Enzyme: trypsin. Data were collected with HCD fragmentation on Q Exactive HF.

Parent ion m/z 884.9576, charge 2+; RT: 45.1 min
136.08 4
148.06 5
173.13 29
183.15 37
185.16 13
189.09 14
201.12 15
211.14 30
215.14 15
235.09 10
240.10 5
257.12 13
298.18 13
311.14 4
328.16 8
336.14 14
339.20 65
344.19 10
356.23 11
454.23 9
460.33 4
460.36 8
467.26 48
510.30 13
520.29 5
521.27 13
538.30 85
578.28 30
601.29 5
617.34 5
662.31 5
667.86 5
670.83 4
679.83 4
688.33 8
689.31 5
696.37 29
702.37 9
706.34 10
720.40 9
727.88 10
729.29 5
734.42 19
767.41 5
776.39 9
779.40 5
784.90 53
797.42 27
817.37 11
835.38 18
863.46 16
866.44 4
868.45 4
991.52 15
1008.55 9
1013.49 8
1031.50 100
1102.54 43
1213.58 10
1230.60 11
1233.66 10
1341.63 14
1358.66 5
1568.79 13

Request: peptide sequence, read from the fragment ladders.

For precursor m/z 884.9576 and charge 2+: neutral mass 1767.901 Da.

y series, C-terminal end first, starting from the mass of water plus a proton (19.018):
y1 148.06: +129.04 = E
y2 235.09: +87.03 = S
y3 336.14: +101.05 = T
y? 578.28: +242.14 = a gap that fits E + L/I, or K + N (order open)
y? 706.34: +128.06 = Q
y? 835.38: +129.04 = E
y? 1031.50: +196.12 = a gap that fits P + V (order open)
y? 1102.54: +71.04 = A
y? 1230.60: +128.06 = Q
y? 1358.66: +128.06 = Q
y? 1568.79: +210.13 = a gap that fits L/I + P (order open)
Between the last y ion and the whole peptide (MH+): 200.12 = a gap that fits L/I + S, or T + V (order open)

b series read N-terminus first; origin at a proton (1.007):
b2 201.12: +200.11 = a gap that fits L/I + S, or T + V (order open)
b3 298.18: +97.06 = P

b 298.18 plus y 1358.66 differs from the neutral mass plus two protons by 113.08 = L/I

The steps fix [gap 200.11]PLQQA[gap 196.12]EQ[gap 242.14]TSE, where a mass stands for residues that they leave open. L stands for leucine or isoleucine, which have the same mass.

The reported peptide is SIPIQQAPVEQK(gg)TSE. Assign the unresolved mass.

SI accounts for the 200.11 gap (calc. 200.116).
PV accounts for the 196.12 gap (calc. 196.121).
K(gg) accounts for the 242.14 gap (calc. 242.138).
The peptide's calculated mass is 1767.900 Da.

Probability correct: 0.99
Annotation: 148.06 = y1; 173.13 = a2; 183.15 = internal IP-CO; 189.09 = internal TS; 201.12 = b2; 211.14 = internal IP; 235.09 = y2; 257.12 = internal QQ; 298.18 = b3; 328.16 = internal QQA; 336.14 = y3; 339.20 = internal PIQ; 344.19 = internal K(gg)T; 454.23 = internal PVEQ; 467.26 = internal PIQQ; 538.30 = internal PIQQA; 578.28 = y4; 601.29 = internal EQK(gg)T; 670.83 = y11-H2O^2+; 679.83 = y11^2+; 688.33 = y5-H2O; 689.31 = y5-NH3; 696.37 = internal PVEQK(gg); 706.34 = y5; 720.40 = b7-H2O; 776.39 = y13-NH3^2+; 784.90 = y13^2+; 797.42 = internal PVEQK(gg)T; 817.37 = y6-H2O; 835.38 = y6; 1013.49 = y8-H2O; 1031.50 = y8; 1102.54 = y9; 1213.58 = y10-NH3; 1230.60 = y10; 1341.63 = y11-NH3; 1358.66 = y11; 1568.79 = y13